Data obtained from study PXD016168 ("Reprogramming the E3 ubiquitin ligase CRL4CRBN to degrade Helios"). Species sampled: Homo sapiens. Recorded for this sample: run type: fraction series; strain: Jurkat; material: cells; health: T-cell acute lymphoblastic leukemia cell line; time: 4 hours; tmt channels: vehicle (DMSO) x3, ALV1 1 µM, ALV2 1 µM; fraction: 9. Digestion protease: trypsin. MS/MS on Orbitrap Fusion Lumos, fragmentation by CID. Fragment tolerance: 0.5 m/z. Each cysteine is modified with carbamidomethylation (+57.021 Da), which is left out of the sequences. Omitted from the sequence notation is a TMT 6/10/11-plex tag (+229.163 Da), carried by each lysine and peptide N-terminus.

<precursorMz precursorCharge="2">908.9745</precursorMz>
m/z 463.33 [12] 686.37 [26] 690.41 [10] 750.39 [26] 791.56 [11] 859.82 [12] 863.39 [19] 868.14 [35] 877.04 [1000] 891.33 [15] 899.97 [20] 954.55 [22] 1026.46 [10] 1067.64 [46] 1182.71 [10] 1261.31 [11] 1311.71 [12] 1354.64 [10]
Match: M[+15.9949]EEDIYTNLSK
ID confidence: probable, 90%
Other candidates: -
Mods: oxidation on M1
Elemental formula: C73[13C]8H131N15[15N]2O27S
Monoisotopic mass: 1815.9330 Da
Error: +0.8 ppm
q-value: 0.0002
Protein: Nesprin-2 (SYNE2, Q8WXH0)
Residues: 3367-3377
Protein's organism: Homo sapiens
Neutral mass: 1815.934 Da
Fragment assignments:
* 1067.64 = y7
* 750.39 = b4
* 954.55 = y6
* 899.97 = precursor-H2O++
* 863.39 = b5
* 463.33 = y2
* 1354.64 = b9
* 690.41 = y4
* 1026.46 = b6